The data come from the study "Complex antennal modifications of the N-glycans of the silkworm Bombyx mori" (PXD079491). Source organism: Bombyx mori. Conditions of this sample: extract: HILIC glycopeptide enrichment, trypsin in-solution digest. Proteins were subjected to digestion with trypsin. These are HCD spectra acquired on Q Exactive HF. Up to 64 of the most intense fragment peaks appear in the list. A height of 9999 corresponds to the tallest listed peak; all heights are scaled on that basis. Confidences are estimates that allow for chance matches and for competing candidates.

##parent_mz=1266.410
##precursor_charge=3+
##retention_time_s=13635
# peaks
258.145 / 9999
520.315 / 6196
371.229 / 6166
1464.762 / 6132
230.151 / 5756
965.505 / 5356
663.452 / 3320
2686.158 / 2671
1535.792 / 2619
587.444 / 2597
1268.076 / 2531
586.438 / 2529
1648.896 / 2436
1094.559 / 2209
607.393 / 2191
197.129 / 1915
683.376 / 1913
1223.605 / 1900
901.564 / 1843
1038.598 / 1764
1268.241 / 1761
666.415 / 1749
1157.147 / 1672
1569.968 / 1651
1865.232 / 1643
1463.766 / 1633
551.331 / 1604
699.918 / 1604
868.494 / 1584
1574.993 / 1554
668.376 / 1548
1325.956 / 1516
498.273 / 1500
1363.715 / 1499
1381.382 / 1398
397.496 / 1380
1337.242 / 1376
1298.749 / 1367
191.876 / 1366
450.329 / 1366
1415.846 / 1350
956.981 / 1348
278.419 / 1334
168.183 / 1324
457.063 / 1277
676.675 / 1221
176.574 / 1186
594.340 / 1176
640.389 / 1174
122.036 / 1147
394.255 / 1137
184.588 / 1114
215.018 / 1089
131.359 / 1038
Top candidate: [Carbamidomethyl]-SIIPVVMAGIIAIYGLVVAVLIAGALQEPANYPLYK
Reliability: 0.40
Competing matches: nothing close
Matched peaks: 230.151 -> a2; 258.145 -> b2; 371.229 -> b3; 498.273 -> int(PVVMA); 520.315 -> y4; 666.415 -> b6; 683.376 -> y5; 868.494 -> b8; 965.505 -> y8; 1038.598 -> b10; 1094.559 -> y9; 1463.766 -> y13